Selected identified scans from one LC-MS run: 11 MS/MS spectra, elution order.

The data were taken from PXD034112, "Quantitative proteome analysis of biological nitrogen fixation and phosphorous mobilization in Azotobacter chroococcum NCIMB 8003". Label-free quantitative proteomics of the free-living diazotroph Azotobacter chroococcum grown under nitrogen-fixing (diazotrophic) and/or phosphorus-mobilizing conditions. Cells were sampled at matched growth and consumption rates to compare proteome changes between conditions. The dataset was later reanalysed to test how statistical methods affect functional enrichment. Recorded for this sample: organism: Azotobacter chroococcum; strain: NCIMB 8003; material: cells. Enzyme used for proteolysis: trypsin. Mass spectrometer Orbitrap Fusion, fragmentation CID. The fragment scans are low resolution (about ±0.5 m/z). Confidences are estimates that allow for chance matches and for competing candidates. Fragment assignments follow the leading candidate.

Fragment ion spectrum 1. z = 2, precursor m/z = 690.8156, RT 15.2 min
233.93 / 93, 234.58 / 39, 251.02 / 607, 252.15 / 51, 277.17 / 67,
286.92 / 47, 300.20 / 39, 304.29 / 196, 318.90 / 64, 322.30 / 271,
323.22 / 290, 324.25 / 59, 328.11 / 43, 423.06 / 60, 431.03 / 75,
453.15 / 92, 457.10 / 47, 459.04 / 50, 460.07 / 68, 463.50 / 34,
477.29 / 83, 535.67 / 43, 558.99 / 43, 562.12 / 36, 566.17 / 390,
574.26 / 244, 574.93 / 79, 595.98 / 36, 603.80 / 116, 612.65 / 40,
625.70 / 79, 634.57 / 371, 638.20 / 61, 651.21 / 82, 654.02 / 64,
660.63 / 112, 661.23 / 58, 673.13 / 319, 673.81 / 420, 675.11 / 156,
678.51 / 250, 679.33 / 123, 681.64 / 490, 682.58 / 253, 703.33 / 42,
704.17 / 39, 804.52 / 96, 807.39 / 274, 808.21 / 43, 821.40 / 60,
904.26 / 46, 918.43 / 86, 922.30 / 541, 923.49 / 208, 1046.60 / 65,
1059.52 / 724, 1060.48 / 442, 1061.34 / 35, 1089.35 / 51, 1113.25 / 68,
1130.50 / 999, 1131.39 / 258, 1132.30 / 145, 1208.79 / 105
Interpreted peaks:
m/z 251.02: b2
m/z 304.29: b3-H2O
m/z 322.30: b3
m/z 566.17: y9^2
m/z 574.26: b5
m/z 603.80: b10^2
m/z 634.57: y10^2
m/z 661.23: y5-NH3
m/z 678.51: y5
m/z 679.33: y5 13C
m/z 681.64: prec-H2O^2
m/z 703.33: b6
m/z 804.52: b7
m/z 807.39: y6
m/z 808.21: y6 13C
m/z 904.26: y7-H2O
m/z 918.43: b8
m/z 922.30: y7
m/z 923.49: y7 13C
m/z 1046.60: b9
m/z 1059.52: y8
m/z 1060.48: y8 13C
m/z 1130.50: y9
m/z 1131.39: y9 13C
Peptide call: LHAHDETNQC[+57.0215]R (99%)

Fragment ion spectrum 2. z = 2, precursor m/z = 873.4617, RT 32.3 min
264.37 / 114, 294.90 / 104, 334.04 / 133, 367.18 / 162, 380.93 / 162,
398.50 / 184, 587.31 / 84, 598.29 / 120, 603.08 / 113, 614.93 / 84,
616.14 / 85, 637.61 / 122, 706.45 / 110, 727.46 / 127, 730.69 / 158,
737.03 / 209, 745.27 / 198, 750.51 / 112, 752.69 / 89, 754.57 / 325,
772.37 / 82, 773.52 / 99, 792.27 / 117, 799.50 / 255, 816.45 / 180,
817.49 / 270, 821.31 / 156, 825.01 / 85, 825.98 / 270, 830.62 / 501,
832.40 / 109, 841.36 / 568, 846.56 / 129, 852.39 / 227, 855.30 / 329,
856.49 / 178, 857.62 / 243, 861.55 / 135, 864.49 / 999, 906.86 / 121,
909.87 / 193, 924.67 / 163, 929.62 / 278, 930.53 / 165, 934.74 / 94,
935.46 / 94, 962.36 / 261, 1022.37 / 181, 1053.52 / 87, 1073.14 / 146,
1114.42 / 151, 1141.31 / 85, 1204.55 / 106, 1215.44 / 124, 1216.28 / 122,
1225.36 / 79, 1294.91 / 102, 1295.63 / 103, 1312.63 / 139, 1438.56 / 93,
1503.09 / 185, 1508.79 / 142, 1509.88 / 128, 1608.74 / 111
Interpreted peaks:
m/z 727.46: y8-H2O
m/z 754.57: y15^2
m/z 799.50: b7-H2O or y9-NH3
m/z 816.45: y9
m/z 817.49: b7
m/z 864.49: prec-H2O^2
m/z 929.62: y10
Peptide call: HTHQEALLAAATSGNPK (90%)

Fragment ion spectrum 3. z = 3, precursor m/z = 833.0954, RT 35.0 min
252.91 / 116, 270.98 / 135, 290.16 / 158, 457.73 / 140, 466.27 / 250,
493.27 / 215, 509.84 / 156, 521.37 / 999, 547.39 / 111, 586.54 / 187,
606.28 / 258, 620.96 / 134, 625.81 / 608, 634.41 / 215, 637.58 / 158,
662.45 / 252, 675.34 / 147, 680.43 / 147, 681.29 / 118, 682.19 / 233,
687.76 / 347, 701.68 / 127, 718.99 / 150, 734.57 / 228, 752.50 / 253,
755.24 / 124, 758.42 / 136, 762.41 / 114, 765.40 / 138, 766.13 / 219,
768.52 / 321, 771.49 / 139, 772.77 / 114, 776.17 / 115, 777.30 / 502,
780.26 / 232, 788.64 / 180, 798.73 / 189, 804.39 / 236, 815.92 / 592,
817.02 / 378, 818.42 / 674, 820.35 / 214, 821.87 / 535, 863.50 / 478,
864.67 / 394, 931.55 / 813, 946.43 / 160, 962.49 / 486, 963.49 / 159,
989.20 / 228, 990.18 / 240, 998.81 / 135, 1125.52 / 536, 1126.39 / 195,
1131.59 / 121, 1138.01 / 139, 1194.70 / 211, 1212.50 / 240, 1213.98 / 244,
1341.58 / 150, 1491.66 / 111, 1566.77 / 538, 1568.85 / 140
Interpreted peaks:
m/z 466.27: b8^2
m/z 521.37: b4
m/z 606.28: y5
m/z 634.41: b11-H2O^2
m/z 675.34: b6
m/z 768.52: b13^2
m/z 818.42: b14^2
m/z 863.50: y7
m/z 931.55: b8
m/z 946.43: b16^2
m/z 962.49: y8
m/z 963.49: y8 13C
m/z 989.20: y17^2
m/z 1125.52: y9
m/z 1126.39: y9 13C
m/z 1212.50: y10
m/z 1566.77: y13
Peptide call: NRLHPGQKPEQSYVEQC[+57.0215]LTGR (99%)

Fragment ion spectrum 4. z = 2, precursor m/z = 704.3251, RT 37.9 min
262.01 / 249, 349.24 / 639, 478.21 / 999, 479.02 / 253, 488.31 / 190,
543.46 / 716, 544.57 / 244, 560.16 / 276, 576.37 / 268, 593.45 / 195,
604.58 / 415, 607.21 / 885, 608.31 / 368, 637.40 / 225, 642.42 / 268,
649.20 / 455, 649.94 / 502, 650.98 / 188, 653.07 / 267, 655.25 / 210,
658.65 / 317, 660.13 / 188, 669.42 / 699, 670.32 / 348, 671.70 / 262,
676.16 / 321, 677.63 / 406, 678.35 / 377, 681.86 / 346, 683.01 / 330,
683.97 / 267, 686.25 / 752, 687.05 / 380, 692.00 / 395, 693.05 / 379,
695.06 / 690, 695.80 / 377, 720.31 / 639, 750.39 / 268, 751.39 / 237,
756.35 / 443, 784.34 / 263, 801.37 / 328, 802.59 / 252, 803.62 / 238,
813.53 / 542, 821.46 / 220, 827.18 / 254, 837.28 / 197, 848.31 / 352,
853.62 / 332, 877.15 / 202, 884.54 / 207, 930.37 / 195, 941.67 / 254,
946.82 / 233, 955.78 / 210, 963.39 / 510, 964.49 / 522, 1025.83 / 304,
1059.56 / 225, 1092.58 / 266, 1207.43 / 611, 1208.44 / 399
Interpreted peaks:
m/z 262.01: y2
m/z 349.24: y3
m/z 478.21: y4
m/z 479.02: y4 13C
m/z 560.16: b5
m/z 607.21: y5
m/z 608.31: y5 13C
m/z 695.06: prec-H2O^2
m/z 720.31: y6
m/z 784.34: b7-NH3
m/z 801.37: b7
m/z 848.31: y7
m/z 930.37: b8
m/z 963.39: y8
m/z 1092.58: y9
m/z 1207.43: y10
m/z 1208.44: y10 13C
Peptide call: SIDEDQLEESSR (99%)

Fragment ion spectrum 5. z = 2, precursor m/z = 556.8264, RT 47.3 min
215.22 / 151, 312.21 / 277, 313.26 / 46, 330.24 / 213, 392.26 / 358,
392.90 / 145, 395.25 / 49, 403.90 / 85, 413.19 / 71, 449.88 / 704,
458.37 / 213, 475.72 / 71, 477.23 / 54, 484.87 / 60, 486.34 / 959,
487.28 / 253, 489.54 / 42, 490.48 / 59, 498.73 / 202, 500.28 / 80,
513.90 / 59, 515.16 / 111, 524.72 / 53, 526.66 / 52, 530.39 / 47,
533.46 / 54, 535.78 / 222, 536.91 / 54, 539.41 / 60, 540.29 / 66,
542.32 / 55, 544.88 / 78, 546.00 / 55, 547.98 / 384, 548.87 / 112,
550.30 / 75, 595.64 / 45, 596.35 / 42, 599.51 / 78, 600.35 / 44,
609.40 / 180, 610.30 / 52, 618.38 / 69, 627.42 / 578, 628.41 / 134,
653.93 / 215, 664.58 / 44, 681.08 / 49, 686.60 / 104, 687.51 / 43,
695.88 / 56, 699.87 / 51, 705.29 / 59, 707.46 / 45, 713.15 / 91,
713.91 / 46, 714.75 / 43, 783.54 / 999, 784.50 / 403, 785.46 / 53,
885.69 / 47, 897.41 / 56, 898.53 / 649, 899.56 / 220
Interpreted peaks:
m/z 215.22: b2
m/z 312.21: b3-H2O
m/z 330.24: b3
m/z 392.26: y7^2
m/z 449.88: y8^2
m/z 486.34: y4
m/z 487.28: y4 13C
m/z 500.28: y9^2
m/z 547.98: prec-H2O^2
m/z 599.51: y5
m/z 609.40: b6-H2O
m/z 610.30: b6-H2O 13C
m/z 627.42: b6
m/z 628.41: b6 13C
m/z 686.60: y6
m/z 687.51: y6 13C
m/z 783.54: y7
m/z 784.50: y7 13C
m/z 898.53: y8
m/z 899.56: y8 13C
Peptide call: LTDPSIPITR (99%)

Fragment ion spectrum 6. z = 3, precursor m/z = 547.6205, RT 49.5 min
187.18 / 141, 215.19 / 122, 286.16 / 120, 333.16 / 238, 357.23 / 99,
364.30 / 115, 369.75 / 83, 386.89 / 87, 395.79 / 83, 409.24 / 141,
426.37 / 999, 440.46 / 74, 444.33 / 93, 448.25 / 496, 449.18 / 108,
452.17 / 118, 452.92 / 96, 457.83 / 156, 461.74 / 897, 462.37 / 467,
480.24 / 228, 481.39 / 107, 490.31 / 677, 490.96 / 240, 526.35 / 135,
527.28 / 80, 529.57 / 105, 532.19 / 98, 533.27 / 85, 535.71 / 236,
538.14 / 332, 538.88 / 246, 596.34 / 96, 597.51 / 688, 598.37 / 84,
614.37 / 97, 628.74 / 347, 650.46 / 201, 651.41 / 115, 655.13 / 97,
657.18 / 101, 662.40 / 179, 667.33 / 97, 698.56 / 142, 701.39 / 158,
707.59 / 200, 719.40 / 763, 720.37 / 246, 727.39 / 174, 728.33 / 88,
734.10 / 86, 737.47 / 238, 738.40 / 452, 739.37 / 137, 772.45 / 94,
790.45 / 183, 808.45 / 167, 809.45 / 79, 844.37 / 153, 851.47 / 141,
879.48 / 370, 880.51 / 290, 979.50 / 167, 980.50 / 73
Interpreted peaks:
m/z 333.16: y3
m/z 369.75: b7^2
m/z 395.79: y8^2
m/z 426.37: b8^2
m/z 448.25: y4
m/z 449.18: y4 13C
m/z 461.74: b9^2
m/z 490.31: b10^2
m/z 596.34: b5
m/z 597.51: b12^2
m/z 655.13: b13^2
m/z 662.40: y6
m/z 667.33: b6
m/z 698.56: b14^2
m/z 701.39: y7-H2O
m/z 719.40: y7
m/z 734.10: b15^2
m/z 738.40: b7
m/z 739.37: b7 13C
m/z 790.45: y8
m/z 851.47: b8
m/z 979.50: b10
m/z 980.50: b10 13C
Peptide call: HITDEAALAGLTDSAR (99%)

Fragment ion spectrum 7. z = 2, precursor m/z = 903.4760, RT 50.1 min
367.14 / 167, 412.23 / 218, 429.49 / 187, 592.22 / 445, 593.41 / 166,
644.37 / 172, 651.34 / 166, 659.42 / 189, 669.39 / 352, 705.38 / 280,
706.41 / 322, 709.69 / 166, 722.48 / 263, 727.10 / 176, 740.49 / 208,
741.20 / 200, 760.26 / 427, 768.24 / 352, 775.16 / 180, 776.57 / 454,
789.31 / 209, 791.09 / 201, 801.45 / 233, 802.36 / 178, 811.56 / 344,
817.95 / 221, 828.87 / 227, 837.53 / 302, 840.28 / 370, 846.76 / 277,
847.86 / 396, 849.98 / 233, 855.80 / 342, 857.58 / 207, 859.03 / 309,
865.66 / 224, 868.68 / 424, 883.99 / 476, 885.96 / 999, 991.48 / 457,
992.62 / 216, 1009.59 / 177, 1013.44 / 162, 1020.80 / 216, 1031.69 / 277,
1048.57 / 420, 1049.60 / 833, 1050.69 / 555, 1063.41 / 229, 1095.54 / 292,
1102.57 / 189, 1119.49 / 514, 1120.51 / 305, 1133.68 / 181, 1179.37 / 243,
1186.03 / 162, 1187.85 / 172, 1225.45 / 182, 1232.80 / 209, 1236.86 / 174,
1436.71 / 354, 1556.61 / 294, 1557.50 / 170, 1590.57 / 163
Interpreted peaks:
m/z 592.22: y5
m/z 593.41: y5 13C
m/z 659.42: a8
m/z 669.39: b8-H2O
m/z 705.38: y6
m/z 740.49: b9-H2O
m/z 775.16: y16^2
m/z 776.57: y7
m/z 991.48: y9
m/z 992.62: y9 13C
m/z 1013.44: b12-NH3
m/z 1048.57: y10
m/z 1102.57: y11-NH3
m/z 1119.49: y11
m/z 1120.51: y11 13C
Peptide call: SVALSGTAAGNTALC[+57.0215]TVGR (90%)

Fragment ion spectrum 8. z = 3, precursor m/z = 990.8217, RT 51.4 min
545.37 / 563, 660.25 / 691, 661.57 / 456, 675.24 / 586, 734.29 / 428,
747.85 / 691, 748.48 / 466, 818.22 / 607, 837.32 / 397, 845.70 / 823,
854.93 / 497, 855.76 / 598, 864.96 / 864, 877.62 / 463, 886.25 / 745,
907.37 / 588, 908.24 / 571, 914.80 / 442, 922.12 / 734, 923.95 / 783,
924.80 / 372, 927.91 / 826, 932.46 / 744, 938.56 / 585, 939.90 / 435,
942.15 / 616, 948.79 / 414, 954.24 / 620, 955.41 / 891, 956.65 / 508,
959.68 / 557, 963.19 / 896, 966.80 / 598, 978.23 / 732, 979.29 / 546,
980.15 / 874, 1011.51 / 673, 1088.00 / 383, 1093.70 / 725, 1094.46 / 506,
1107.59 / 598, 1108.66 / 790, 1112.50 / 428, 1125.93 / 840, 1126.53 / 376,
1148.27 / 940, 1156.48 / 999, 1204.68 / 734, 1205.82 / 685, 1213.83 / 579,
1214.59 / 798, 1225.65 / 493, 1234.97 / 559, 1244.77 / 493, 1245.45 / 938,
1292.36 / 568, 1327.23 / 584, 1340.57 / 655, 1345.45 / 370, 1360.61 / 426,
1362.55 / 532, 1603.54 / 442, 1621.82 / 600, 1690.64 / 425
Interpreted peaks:
m/z 545.37: y4
m/z 660.25: y5
m/z 675.24: b13^2
m/z 854.93: y14^2
m/z 886.25: y7
m/z 922.12: b17^2
m/z 1088.00: y18^2
m/z 1156.48: b21^2
m/z 1213.83: b22^2
m/z 1234.97: y21^2
m/z 1327.23: y23^2
m/z 1621.82: y13
Peptide call: FGIANGHVETVHSYTNDQNLIDNFHK (90%)

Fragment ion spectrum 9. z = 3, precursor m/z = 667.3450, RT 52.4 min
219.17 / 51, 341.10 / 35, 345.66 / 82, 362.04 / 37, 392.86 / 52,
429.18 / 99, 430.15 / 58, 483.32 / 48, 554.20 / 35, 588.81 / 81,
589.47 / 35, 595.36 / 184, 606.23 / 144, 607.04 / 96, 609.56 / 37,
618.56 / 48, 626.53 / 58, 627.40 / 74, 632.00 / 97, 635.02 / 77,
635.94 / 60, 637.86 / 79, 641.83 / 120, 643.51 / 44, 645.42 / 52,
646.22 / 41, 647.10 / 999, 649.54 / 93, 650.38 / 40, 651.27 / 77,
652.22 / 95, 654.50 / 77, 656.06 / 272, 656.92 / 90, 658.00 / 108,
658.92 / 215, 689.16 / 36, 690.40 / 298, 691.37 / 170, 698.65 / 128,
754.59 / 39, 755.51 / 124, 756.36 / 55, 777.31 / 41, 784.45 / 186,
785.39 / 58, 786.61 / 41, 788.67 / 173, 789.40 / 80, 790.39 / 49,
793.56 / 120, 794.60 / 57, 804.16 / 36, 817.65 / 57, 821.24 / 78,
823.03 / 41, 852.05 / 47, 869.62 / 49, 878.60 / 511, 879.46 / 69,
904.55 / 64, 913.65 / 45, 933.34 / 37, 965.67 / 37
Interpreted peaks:
m/z 483.32: b10^2
m/z 606.23: b12^2
m/z 647.10: b13-H2O^2
m/z 656.06: b13^2
m/z 658.92: y12-H2O^2
m/z 690.40: y6
m/z 691.37: y6 13C
m/z 789.40: y7
m/z 913.65: b18^2
m/z 965.67: b10
Peptide call: LHGISTGEVAMDVPTM[+15.9949]VAR (99%)

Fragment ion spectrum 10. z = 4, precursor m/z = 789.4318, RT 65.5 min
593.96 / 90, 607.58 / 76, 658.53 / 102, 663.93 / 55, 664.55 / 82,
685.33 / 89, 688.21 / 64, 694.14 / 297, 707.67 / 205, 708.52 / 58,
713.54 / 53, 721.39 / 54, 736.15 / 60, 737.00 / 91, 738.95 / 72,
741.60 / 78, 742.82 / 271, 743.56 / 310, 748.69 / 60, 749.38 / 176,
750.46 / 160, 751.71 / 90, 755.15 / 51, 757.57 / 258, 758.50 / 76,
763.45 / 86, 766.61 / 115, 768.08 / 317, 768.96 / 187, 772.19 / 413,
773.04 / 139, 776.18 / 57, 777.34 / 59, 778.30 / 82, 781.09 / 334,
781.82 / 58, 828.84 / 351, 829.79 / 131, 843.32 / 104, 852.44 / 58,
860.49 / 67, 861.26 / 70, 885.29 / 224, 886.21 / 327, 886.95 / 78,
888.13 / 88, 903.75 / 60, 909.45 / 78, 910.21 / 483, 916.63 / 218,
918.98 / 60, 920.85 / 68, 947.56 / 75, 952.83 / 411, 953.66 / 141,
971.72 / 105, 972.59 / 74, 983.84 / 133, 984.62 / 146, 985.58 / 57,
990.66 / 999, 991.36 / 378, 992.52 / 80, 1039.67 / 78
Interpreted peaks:
m/z 593.96: b11^2
m/z 658.53: b12^2
m/z 743.56: b7
m/z 772.19: y14^2
m/z 828.84: y15^2
m/z 885.29: y16^2
m/z 886.21: y24^3
m/z 952.83: y26^3
m/z 971.72: b18^2
Peptide call: SVLEAENSAEREALLESLQEGQQVKGIVK (99%)

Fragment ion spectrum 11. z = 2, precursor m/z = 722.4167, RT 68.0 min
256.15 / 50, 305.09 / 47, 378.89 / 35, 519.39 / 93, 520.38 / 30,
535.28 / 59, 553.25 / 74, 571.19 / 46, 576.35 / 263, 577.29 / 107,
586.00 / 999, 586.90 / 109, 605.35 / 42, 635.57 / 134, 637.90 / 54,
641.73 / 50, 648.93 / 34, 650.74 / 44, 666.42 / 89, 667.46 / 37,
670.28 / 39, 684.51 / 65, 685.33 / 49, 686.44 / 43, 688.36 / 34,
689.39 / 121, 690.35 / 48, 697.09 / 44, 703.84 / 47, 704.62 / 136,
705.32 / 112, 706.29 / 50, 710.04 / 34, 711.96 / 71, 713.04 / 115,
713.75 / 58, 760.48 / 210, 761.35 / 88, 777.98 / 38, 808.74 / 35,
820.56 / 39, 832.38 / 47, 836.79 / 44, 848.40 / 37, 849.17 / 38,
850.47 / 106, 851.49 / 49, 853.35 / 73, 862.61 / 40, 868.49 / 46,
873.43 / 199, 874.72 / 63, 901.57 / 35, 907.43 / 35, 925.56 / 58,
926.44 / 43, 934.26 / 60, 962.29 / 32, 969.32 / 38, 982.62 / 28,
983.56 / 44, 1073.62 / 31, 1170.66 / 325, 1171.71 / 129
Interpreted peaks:
m/z 256.15: b3-H2O
m/z 305.09: y3
m/z 519.39: y5
m/z 520.38: y5 13C
m/z 553.25: b6-H2O
m/z 576.35: y6
m/z 577.29: y6 13C
m/z 586.00: y12^2
m/z 635.57: y13^2
m/z 666.42: b7-H2O
m/z 667.46: b7-H2O 13C
m/z 684.51: b7
m/z 689.39: y7
m/z 690.35: y7 13C
m/z 760.48: y8
m/z 761.35: y8 13C
m/z 850.47: b9-H2O
m/z 851.49: b9-H2O 13C
m/z 868.49: b9
m/z 873.43: y9
m/z 925.56: b10
m/z 926.44: b10 13C
m/z 1073.62: y11
m/z 1170.66: y12
m/z 1171.71: y12 13C
Peptide call: SSVPSILAIGDVTGK (99%)